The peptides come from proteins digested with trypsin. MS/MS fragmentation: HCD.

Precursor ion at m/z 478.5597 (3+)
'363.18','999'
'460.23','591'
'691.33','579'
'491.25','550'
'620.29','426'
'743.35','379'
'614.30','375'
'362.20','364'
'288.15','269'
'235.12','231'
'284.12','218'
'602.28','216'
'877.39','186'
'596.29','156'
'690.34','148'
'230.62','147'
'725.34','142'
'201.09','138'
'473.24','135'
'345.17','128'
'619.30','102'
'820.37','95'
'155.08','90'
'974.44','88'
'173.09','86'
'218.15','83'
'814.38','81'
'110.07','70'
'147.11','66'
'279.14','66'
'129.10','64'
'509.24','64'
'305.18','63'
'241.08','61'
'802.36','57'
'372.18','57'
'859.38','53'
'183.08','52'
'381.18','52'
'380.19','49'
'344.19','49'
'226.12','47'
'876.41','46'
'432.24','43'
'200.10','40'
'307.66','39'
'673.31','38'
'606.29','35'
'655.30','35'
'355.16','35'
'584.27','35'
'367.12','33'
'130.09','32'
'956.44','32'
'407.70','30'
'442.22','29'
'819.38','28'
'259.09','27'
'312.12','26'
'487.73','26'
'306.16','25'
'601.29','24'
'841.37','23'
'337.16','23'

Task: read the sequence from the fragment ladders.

The 3+ precursor ion, m/z 478.5597, has neutral mass 1432.657 Da.

Here is the y series, read from the C-terminus and starting from water plus a proton (19.018):
y1 147.11: +128.09 = K
y2 218.15: +71.04 = A
y3 305.18: +87.03 = S
y4 362.20: +57.02 = G
y5 491.25: +129.05 = E
y6 620.29: +129.04 = a gap consistent with E
y7 691.33: +71.04 = A
y8 820.37: +129.04 = E
y9 877.39: +57.02 = G
y10 974.44: +97.05 = P
Mass difference, last y ion to MH+: 459.22 = a gap, not read here

b-ion series, N-terminus onward, starting at 1.007 (a proton):
b2 235.12: +234.11 = maybe A + Y, or F + S, or H + P; order not shown
b3 306.16: +71.04 = A
b4 363.18: +57.02 = G
b5 460.23: +97.05 = P
b7 614.30: +154.07 = maybe G + P; order not shown
b8 743.35: +129.05 = E
b9 814.38: +71.03 = A

That gives <234.11>AGPPGEA<129.04>EGSAK; these steps do not settle the rest.

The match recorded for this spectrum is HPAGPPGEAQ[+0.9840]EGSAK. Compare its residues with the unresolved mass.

Gap 234.11 -> HP (234.112)
Gap 129.04 -> Q[+0.9840] (129.043)
The peptide's calculated mass is 1432.658 Da.

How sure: very strong
Labelled peaks: b4 (363.18), b5 (460.23), y7 (691.33), y5 (491.25), y6 (620.29), b8 (743.35), b7 (614.30), y4 (362.20), b3-H2O (288.15), b2 (235.12), int. PGE (284.12), y6-H2O (602.28), y9 (877.39), b7-H2O (596.29), b5 2+ (230.62), b8-H2O (725.34), int. EA (201.09), y5-H2O (473.24), b4-H2O (345.17), y8 (820.37), int. GP (155.08), y10 (974.44), y4-NH3 2+ (173.09), y2 (218.15), b9 (814.38), imm. H (110.07), y1 (147.11), b6 2+ (279.14), y1-H2O (129.10), y3 (305.18), int. Q[+0.9840]E-H2O (241.08), y8-H2O (802.36), b8 2+ (372.18), y9-H2O (859.38), int. EA-H2O (183.08), int. PPGE (381.18), y4-H2O (344.19), int. PAG (226.12), a5 (432.24), b7 2+ (307.66), y7-H2O (673.31), int. PGEA (355.16), y1-NH3 (130.09), y10-H2O (956.44), b9 2+ (407.70), b5-H2O (442.22), int. Q[+0.9840]E (259.09), y10 2+ (487.73), b3 (306.16), y7-H2O 2+ (337.16)